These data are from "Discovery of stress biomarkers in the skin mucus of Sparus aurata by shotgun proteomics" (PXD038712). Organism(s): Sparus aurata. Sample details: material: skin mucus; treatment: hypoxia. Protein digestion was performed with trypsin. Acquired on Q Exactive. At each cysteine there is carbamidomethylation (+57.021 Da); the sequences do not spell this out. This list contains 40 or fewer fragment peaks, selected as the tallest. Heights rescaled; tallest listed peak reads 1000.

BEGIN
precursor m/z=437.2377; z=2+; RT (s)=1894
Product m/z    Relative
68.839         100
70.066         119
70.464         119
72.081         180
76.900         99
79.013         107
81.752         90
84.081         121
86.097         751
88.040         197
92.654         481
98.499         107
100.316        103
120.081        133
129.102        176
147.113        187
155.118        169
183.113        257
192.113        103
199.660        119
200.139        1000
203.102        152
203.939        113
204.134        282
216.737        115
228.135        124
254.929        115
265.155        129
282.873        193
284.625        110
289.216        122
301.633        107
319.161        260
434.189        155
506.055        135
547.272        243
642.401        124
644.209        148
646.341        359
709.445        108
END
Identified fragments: y1 at 147.113 | y2 at 204.134 | y3 at 319.161 | y4 at 434.189 | y5 at 547.272 | y6 at 646.341 | b2 at 228.135 | y1-H2O at 129.102 | a2 at 200.139 | imm(V) at 72.081 | imm(K-NH3) at 84.081 | imm(L/I) at 86.097 | imm(D) at 88.040
Interpretation: NIVLDDGK (secure, 99%)
Modified residues: none
Formula: C37H64N10O14
Calculated monoisotopic mass: 872.4603 Da
Mass error: +0.6 ppm
Backbone bonds with an ion: 6 of 7
Protein match: Cofilin 1 (CFL1, A0A671TTS1)
Protein positions: 101-108